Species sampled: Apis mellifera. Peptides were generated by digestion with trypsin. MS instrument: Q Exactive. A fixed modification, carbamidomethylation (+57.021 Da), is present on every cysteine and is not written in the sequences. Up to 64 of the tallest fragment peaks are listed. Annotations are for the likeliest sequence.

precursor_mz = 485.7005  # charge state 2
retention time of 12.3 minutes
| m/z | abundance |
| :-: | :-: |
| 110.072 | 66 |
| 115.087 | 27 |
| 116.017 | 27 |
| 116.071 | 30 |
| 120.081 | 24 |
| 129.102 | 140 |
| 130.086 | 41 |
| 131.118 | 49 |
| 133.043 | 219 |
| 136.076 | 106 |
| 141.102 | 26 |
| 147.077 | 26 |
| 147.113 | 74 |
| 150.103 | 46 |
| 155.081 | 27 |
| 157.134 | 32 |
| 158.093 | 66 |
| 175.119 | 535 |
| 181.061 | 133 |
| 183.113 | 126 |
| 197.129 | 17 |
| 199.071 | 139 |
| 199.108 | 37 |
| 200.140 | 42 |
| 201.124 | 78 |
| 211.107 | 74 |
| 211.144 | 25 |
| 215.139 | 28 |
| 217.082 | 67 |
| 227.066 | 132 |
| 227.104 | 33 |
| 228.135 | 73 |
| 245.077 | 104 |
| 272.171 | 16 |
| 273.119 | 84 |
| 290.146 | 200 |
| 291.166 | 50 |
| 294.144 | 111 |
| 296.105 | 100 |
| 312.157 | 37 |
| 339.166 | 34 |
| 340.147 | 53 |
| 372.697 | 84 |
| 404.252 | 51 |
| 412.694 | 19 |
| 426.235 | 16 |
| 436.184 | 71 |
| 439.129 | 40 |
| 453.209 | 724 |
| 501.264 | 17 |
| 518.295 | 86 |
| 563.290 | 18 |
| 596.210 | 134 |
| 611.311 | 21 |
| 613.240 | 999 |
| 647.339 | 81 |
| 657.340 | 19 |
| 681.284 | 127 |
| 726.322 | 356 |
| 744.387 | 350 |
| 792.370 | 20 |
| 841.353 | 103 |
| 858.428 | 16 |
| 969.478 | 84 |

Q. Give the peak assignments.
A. 175.119 is y1 | 290.146 is y2 | 453.209 is y3 | 613.240 is y4 | 726.322 is y5 | 841.353 is y6 | 245.077 is b2 | 158.093 is y1-NH3 | 273.119 is y2-NH3 | 436.184 is y3-NH3 | 596.210 is y4-NH3 | 227.066 is b2-H2O | 340.147 is b3-H2O | 217.082 is a2 | 439.129 is int. CYD | 133.043 is immonium C(cam) | 136.076 is immonium Y

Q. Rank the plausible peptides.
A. EDLCYDR, 99%

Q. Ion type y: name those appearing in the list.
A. y1, y2, y3, y4, y5 and y6.

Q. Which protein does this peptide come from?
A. Fibrillin-2 (LOC100577456, A0A7M7MRJ5), residues 2062 to 2068.